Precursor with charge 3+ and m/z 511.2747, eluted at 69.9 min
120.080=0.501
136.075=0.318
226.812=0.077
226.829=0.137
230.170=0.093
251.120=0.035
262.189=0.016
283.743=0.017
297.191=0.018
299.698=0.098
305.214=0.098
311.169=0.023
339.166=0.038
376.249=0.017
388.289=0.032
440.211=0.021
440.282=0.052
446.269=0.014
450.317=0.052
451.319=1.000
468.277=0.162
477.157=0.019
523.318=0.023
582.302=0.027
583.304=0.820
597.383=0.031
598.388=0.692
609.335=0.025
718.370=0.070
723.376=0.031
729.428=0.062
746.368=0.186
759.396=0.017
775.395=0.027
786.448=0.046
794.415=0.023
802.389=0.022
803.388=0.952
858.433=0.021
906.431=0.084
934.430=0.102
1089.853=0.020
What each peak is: y1 +K[TMTpro] = 451.32, y2 +F = 598.39, y2++ = 299.70, y3 +M = 729.43, y4 +G = 786.45, b1 +[TMTpro]-Y = 468.28, b2 +D = 583.30, b3 +Y = 746.37, b4 +G = 803.39, b5 +M = 934.43, a1 = 440.28, a3 = 718.37, a4 = 775.40, a5 = 906.43, immonium F = 120.08, immonium Y = 136.08, intact tag = 305.21
First choice: [TMTpro]-YDYGMFK[TMTpro], firm
Formula: C60[13C]14H108N10[15N]4O18S; Calculated monoisotopic mass: 1530.8038 Da; Matched intensity: 86%; Backbone bonds with an ion: 6 of 6; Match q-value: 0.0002; Observed mass: 1530.802 Da

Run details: Peptides were generated by digestion with trypsin. The instrument used was Orbitrap Fusion Lumos.